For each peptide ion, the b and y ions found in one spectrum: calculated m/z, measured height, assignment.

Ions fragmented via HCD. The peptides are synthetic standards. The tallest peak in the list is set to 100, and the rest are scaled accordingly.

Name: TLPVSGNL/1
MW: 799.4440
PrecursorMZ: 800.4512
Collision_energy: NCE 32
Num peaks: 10
215.139 13 b2
246.145 7 y2
303.166 1 y3
312.192 14 b3
390.198 17 y4
411.260 3 b4
489.267 3 y5
555.314 2 b6
586.320 100 y6
699.404 2 y7

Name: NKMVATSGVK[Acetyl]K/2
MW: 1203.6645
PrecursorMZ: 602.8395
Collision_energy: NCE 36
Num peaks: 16
147.113 13 y1
243.145 43 b2
317.218 100 y2
374.186 47 b3
416.287 10 y3
473.254 9 b4
473.308 19 y4
544.291 4 b5
545.818 6 y10^2
560.340 27 y5
645.339 2 b6
661.388 35 y6
732.425 59 y7
831.493 69 y8
888.461 4 b9
962.534 59 y9

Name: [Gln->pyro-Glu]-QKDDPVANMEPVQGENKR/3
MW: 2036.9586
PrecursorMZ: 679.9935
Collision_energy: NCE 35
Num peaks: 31
175.119 17 y1
240.134 14 b2
302.164 2 y5^2
303.214 4 y2
355.161 15 b3
366.193 3 y6^2
415.728 4 y7^2
417.257 7 y3
426.198 3 b8^2
464.254 29 y8^2
470.188 37 b4
491.719 3 b9^2
546.299 4 y4
567.241 4 b5
603.321 43 y5
651.317 2 y11^2
666.309 23 b6
686.836 4 y12^2
731.379 56 y6
736.370 2 y13^2
737.346 13 b7
784.896 6 y14^2
830.448 17 y7
851.389 27 b8
927.501 100 y8
982.430 5 b9
1056.543 12 y9
1111.472 8 b10
1187.584 5 y10
1301.627 5 y11
1372.664 5 y12

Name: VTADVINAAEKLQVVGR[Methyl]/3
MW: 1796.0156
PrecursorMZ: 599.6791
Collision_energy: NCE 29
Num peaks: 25
189.135 2 y1
201.123 17 b2
246.156 3 y2
345.224 3 y3
387.187 11 b4
407.269 2 y7^2
444.293 6 y4
486.256 5 b5
507.309 6 y9^2
542.827 7 y10^2
572.352 9 y5
599.340 6 b6
599.849 37 y11^2
656.391 42 y12^2
685.436 8 y6
705.925 20 y13^2
763.438 36 y14^2
798.957 100 y15^2
813.531 5 y7
849.481 50 y16^2
942.573 5 y8
1013.610 7 y9
1084.647 4 y10
1198.690 6 y11
1311.774 1 y12

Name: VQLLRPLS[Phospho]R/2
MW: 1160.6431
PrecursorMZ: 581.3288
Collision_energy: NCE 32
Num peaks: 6
175.119 31 y1
228.134 100 b2
341.218 40 b3
610.404 48 b5
820.540 45 b7
934.523 9 y7

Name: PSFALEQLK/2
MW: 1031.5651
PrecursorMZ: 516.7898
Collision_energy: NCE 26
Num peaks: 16
147.113 4 y1
185.092 22 b2
260.197 3 y2
332.160 6 b3
388.255 4 y3
403.198 8 b4
424.747 1 y7^2
516.282 3 b5
517.298 100 y4
630.382 14 y5
645.324 2 b6
701.419 22 y6
773.383 2 b7
848.488 38 y7
886.467 2 b8
935.520 39 y8